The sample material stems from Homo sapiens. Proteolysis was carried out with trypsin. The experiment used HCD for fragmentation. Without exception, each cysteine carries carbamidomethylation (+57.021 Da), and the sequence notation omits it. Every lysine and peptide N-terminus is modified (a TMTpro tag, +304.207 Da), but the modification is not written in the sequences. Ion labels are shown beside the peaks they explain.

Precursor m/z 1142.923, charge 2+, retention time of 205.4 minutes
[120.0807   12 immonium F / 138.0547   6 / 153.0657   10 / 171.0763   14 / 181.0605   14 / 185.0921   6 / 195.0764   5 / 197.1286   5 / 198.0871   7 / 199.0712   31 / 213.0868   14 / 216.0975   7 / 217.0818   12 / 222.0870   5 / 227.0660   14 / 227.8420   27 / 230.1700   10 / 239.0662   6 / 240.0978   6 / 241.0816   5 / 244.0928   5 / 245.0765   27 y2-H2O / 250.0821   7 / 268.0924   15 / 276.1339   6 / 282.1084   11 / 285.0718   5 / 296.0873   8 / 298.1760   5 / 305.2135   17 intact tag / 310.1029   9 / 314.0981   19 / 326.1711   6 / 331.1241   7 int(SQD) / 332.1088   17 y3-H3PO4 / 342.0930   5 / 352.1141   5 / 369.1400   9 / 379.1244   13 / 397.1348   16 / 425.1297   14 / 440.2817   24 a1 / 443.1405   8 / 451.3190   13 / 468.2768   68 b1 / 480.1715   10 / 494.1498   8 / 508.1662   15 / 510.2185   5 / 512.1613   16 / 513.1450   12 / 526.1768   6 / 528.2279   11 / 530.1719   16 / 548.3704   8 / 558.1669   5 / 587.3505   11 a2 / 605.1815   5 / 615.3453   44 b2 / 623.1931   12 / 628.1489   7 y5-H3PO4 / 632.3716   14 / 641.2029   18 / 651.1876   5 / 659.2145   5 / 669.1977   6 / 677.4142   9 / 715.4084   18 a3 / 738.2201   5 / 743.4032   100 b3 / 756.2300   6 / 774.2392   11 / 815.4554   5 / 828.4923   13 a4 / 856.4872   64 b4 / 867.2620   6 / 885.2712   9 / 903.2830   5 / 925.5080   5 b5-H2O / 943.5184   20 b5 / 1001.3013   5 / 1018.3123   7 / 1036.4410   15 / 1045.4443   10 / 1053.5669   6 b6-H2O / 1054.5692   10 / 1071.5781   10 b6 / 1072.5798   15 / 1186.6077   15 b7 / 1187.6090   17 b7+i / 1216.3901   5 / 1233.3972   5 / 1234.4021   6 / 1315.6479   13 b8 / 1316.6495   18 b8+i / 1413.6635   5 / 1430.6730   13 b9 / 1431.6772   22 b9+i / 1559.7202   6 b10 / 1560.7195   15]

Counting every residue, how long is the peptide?
15 amino acid residues.

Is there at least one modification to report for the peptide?
Yes, it is modified: phosphorylation on S11 and phosphorylation on S13.

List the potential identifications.
YFQISQDEDES[Phospho]ES[Phospho]ED [99%]

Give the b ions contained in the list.
b1, b2, b3, b4, b5, b6, b7, b8, b9 and b10.